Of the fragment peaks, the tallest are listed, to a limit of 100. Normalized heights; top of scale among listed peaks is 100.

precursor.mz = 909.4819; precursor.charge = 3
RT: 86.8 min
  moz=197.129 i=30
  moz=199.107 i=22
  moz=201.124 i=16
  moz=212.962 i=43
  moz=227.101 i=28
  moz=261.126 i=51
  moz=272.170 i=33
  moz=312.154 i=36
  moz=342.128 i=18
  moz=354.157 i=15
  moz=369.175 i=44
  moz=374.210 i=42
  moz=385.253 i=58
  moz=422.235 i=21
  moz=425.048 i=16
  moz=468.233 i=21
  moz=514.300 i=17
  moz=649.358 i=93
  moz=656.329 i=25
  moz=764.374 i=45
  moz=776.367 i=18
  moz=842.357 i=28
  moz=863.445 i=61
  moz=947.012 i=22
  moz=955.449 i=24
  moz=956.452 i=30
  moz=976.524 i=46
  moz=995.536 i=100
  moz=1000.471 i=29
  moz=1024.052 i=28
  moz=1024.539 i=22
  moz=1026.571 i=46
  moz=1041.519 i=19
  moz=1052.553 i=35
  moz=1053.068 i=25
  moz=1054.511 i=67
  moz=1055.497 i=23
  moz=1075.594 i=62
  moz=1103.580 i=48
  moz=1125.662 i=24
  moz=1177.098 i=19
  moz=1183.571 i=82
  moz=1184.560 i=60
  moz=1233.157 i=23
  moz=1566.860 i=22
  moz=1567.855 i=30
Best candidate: IM(ox)LFTGGPPTQGPGMVVGDELKVPIR selected as M+1, moderate
Precursor neutral mass: 2725.424 Da (M+1 peak)
Labelled peaks:
| m/z | ion |
|---|---|
| 385.25 | y3 |
| 1125.66 | y10 |
| 1566.86 | y15 |
| 947.01 | y18²⁺ |
| 995.54 | y19²⁺ |
| 1024.05 | y20²⁺ |
| 1052.55 | y21²⁺ |
| 1233.16 | y24²⁺ |
| 261.13 | b2 |
| 374.21 | b3 |
| 197.13 | b2-CH4SO |
| 1567.86 | y15 iso1 |

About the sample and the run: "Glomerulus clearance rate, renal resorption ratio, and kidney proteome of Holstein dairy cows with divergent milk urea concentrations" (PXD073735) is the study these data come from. Sample species: Bos taurus. Recorded for this sample: strain: German Holstein; material: kidney cortex and medulla; medium: total mixed ration, 15% crude protein. Protease: trypsin. What were the spectra measured on? Q Exactive HF.